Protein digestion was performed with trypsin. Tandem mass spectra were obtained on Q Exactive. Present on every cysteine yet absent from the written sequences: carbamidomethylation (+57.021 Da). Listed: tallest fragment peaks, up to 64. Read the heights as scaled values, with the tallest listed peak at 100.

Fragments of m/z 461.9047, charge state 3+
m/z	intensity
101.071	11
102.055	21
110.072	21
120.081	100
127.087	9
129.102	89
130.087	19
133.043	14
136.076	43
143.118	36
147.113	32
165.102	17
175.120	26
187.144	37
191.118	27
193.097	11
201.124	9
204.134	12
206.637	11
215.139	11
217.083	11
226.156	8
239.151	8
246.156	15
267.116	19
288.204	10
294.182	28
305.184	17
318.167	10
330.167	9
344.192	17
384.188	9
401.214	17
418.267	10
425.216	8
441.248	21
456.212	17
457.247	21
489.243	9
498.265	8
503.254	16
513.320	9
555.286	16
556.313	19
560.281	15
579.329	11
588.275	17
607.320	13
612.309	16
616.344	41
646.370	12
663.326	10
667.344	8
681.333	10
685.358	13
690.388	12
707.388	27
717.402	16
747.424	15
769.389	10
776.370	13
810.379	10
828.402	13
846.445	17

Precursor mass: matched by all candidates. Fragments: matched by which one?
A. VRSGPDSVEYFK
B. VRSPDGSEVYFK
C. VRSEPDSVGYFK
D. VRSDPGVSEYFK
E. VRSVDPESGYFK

Final answer: B, VRSPDGSEVYFK. b and y ions matched to peaks: 5 for A, 7 for B, 3 for C, 5 for D and 3 for E.

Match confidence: 0.99
Fragment assignments:
mz,ion
102.06,imm(E)
120.08,b2-NH3^2
129.10,y1-H2O
130.09,y1-NH3
136.08,imm(Y)
147.11,y1
239.15,b2-NH3
294.18,y2
457.25,y3
555.29,b5
556.31,y4
612.31,b6
667.34,y5-H2O
681.33,b7-H2O
685.36,y5
810.38,b8-H2O